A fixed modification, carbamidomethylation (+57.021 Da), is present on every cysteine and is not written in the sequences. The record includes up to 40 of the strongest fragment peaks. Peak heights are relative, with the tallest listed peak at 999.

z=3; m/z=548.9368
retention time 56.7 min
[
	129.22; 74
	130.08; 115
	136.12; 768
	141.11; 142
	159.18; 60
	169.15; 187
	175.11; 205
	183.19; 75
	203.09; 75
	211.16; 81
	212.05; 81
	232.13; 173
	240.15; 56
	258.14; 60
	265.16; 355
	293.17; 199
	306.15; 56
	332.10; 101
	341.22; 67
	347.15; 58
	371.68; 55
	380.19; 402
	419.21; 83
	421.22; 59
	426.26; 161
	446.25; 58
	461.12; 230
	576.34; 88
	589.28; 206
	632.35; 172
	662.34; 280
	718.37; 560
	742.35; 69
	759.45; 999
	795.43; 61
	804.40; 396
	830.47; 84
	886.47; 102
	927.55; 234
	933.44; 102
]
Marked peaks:
175.11 → y1+
306.15 → y2+
419.21 → y3+
662.34 → y5+
759.45 → y6+
380.19 → y6++
830.47 → y7+
927.55 → y8+
258.14 → b2+
426.26 → b4+
589.28 → b5+
718.37 → b6+
886.47 → b8+
742.35 → y6-NH3+
240.15 → b2-H2O+
136.12 → imm Y
First choice: KEPAYEPAPNEIMR, probability 0.99
Elemental formula: C72H113N19O23S; Precursor mass error: -5.6 ppm; Intensity explained: 59%; Protein match: PDZ domain-containing protein (AB1Y20_008294, A0AB34ITX8); Neutral mass: 1643.789 Da; Order taken from the database: K1-E2, P3-A4, N10-E11

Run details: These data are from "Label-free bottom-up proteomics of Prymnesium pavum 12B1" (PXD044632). This sample is of Prymnesium parvum origin. Sample details: strain: 12B1; material: lyophilized cell pellet; extract: tryptic peptides (urea/SDS lysate). The digest was prepared with trypsin. The spectra come from Orbitrap Fusion, and fragmentation was by HCD. MS2 resolution: low (0.5 m/z tolerance).